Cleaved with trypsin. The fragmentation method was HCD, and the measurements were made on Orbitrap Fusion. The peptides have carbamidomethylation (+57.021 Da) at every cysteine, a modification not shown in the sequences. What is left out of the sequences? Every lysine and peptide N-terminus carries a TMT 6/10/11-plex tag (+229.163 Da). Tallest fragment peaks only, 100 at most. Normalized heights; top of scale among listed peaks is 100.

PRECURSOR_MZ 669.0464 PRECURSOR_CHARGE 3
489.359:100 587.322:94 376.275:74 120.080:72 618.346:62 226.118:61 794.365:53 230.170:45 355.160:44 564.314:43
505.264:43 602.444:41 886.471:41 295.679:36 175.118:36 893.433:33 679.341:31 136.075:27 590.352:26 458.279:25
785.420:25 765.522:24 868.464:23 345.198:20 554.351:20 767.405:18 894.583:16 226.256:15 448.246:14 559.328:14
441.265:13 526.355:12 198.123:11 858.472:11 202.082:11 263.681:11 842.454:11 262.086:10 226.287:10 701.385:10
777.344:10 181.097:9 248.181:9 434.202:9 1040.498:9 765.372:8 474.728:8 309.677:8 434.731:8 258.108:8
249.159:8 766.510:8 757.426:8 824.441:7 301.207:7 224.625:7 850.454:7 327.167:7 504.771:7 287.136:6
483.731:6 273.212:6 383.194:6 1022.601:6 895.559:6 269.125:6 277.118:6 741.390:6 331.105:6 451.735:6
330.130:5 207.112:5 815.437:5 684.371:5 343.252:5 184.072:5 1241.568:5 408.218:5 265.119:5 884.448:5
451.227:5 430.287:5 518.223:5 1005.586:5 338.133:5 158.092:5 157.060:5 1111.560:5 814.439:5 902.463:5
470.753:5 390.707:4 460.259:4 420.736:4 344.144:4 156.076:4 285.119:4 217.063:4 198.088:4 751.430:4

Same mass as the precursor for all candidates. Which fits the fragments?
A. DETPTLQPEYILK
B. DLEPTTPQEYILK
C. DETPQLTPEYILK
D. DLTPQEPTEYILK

Option B. How many b and y ions does each candidate match? 6 for A, 11 for B, 5 for C and 7 for D.

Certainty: firm, 99%
Ion assignments: 136.075: imm. Y, 230.170: intact tag, 327.167: int. TPQ, 345.198: b1, 355.160: int. PQE, 376.275: y1, 430.287: a2, 458.279: b2, 489.359: y2, 518.223: int. PQEY, 559.328: a3, 587.322: b3, 602.444: y3, 684.371: b4, 701.385: y10-NH3(2+), 757.426: a5, 765.522: y4, 767.405: b5-H2O, 785.420: b5, 858.472: a6, 868.464: b6-H2O, 886.471: b6, 1005.586: y6-NH3, 1022.601: y6